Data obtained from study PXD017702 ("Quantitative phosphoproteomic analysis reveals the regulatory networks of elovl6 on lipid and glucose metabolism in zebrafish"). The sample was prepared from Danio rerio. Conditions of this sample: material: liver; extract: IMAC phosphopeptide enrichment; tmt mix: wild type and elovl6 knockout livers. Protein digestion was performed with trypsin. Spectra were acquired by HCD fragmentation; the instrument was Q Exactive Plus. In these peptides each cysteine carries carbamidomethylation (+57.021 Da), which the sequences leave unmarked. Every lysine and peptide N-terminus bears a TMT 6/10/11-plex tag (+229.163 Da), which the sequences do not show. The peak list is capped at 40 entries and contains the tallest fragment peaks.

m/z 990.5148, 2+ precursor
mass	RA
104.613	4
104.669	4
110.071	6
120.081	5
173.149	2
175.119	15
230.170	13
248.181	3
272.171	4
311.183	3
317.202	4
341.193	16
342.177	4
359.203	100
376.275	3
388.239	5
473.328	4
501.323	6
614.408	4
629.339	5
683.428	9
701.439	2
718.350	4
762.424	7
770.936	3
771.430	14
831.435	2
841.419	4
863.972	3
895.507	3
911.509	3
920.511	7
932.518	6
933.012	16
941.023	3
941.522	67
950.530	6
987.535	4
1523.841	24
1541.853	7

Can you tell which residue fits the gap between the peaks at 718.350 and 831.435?
The distance between the peaks is 113.085, which fits the residue mass of leucine or isoleucine (L/I), 113.084.

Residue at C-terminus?
It is arginine (R).

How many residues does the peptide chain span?
Its length is 15 residues.

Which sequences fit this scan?
SALLS[+79.9663]PDRLPFDPSR
Chance of being right: 99%
Alternatives: none

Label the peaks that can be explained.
[(359.20, "y3"), (941.52, "precursor-H3PO4 2+"), (1523.84, "b12-H3PO4"), (341.19, "y3-H2O"), (175.12, "y1"), (230.17, "intact tag"), (683.43, "b5-H3PO4"), (762.42, "b12-H3PO4 2+"), (501.32, "b3"), (388.24, "b2"), (120.08, "F immonium"), (614.41, "b4"), (342.18, "y3-NH3"), (987.54, "y8"), (473.33, "a3"), (718.35, "y6"), (317.20, "b1"), (895.51, "b7-H3PO4"), (831.44, "y7")]

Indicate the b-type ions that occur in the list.
b1, b2, b3 and b4.

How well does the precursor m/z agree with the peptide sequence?
A theoretical m/z of 990.5113 puts the error at +3.5 ppm.

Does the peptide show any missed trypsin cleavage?
Yes: after R8 (1 in all).

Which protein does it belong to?
Ribosomal RNA processing protein 1 homolog A (rrp1, A0A8M9QJV2), residues 609 to 623.